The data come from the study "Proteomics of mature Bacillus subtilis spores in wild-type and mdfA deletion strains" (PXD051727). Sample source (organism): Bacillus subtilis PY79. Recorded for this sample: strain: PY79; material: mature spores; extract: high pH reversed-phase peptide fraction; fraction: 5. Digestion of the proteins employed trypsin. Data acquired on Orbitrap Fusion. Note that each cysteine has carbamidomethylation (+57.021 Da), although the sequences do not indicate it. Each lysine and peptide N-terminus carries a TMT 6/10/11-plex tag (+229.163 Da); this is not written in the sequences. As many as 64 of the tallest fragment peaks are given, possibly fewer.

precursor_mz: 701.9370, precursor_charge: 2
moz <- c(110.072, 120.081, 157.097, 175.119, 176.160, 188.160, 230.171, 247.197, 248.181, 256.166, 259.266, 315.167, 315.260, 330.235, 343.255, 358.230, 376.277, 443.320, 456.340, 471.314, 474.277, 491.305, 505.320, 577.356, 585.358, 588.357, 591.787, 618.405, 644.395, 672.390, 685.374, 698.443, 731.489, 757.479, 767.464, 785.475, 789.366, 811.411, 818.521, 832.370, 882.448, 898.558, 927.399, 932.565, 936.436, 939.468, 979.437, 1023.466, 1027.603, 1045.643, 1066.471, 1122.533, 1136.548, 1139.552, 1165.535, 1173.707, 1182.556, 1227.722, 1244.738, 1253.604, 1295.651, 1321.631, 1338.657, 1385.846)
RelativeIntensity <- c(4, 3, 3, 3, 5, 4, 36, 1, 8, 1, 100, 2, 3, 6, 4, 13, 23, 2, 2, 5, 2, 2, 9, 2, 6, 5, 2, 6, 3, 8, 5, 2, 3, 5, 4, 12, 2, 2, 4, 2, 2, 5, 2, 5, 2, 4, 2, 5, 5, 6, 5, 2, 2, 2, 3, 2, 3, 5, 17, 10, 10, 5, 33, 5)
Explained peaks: 376.28 [y1 +K] | 505.32 [y2 +E] | 618.41 [y3 +I] | 731.49 [y4 +L] | 818.52 [y5 +S] | 932.57 [y6 +N] | 1045.64 [y7 +L] | 358.23 [b1 +Q] | 471.31 [b2 +L] | 585.36 [b3 +N] | 672.39 [b4 +S] | 785.48 [b5 +L] | 898.56 [b6 +I] | 1027.60 [b7 +E] | 767.46 [b5-H2O] | 330.24 [a1] | 443.32 [a2] | 644.40 [a4] | 757.48 [a5] | 315.17 [int. LNS] | 230.17 [intact tag]
Peptide call: QLNSLIEK 99%
Mods: only the fixed ones
Chemical formula: C57[13C]8H113N13[15N]2O18
Monoisotopic mass: 1401.8597 Da
Error: -0.2 ppm
Share of listed intensity explained: 37%
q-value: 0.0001
From protein: Peptidoglycan-N-acetylmuramic acid deacetylase PdaA (pdaA, O34928)
Position in protein: 47-54
Measured neutral mass: 1401.859 Da
Residues the ladder does not order: none